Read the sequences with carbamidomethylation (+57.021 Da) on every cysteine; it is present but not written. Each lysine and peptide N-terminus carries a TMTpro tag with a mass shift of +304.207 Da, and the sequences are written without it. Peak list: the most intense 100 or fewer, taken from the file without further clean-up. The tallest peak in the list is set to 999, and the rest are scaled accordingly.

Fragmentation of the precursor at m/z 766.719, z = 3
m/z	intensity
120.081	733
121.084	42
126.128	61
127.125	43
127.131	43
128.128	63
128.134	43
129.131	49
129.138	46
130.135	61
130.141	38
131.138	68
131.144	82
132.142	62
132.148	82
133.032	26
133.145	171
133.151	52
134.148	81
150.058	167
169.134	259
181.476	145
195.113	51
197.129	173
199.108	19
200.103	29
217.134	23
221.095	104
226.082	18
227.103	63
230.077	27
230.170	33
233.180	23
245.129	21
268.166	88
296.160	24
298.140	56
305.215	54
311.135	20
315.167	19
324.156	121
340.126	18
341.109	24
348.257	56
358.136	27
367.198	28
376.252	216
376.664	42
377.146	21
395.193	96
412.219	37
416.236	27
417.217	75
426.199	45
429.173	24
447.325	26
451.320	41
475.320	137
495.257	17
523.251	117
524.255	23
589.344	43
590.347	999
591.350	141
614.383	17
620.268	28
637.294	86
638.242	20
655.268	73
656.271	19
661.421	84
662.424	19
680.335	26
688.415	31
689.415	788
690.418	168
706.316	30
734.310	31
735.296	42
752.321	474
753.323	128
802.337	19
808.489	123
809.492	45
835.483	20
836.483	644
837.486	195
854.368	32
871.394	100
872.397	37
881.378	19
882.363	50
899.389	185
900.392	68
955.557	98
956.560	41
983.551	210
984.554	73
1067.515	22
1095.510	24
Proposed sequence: AVDVFFPPEAQNDFPVAM - 0.99
Molecular formula: C101[13C]7H157N21[15N]2O30S; Monoisotopic mass: 2297.1363 Da; Cleavages seen: 9 of 17; Specificity: one end was not made by the enzyme; Residues the ladder does not order: P7-F14, P15-V16
Peak assignments:
120.081,F immonium
121.084,F immonium iso1
126.128,reporter ion
127.125,reporter ion
127.131,reporter ion
128.128,reporter ion
128.134,reporter ion
129.131,reporter ion
129.138,reporter ion
130.135,reporter ion
130.141,reporter ion
131.138,reporter ion
131.144,reporter ion
132.142,reporter ion
132.148,reporter ion
133.145,reporter ion
133.151,reporter ion
134.148,reporter ion
150.058,y1
169.134,int(PV-28)
195.113,int(PP)
197.129,int(PV)
199.108,int(PE-28)
200.103,int(AQ)
217.134,int(FP-28)
221.095,y2
227.103,int(PE)
230.077,int(ND)
245.129,int(FP)
268.166,int(PVA)
298.140,int(PEA)
305.215,cleaved tag
324.156,int(PPE)
348.257,a1
358.136,int(QND)
376.252,b1
377.146,int(NDF)
395.193,int(PPEA)
417.217,y4
426.199,int(PEAQ)
429.173,int(AQND)
447.325,a2
475.320,b2
523.251,int(PPEAQ)
524.255,int(PPEAQ) iso1
590.347,b3
591.350,b3 iso1
637.294,int(PPEAQN)
655.268,int(PEAQND)
656.271,int(PEAQND) iso1
661.421,a4
662.424,a4 iso1
689.415,b4
690.418,b4 iso1
808.489,a5
809.492,a5 iso1
836.483,b5
837.486,b5 iso1
955.557,a6
956.560,a6 iso1
983.551,b6
984.554,b6 iso1

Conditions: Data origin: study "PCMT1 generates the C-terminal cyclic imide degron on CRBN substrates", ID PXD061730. The study's record names Homo sapiens and Mus musculus. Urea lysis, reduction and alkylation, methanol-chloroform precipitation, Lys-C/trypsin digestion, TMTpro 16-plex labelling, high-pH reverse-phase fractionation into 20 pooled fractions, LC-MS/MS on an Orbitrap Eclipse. Conditions of this sample: run type: fraction series; material: hippocampus; tmt channels: wild type and Crbn knockout mice (4 each); fraction: 7. The digest was prepared with trypsin. Run on Orbitrap Eclipse, fragmented with HCD.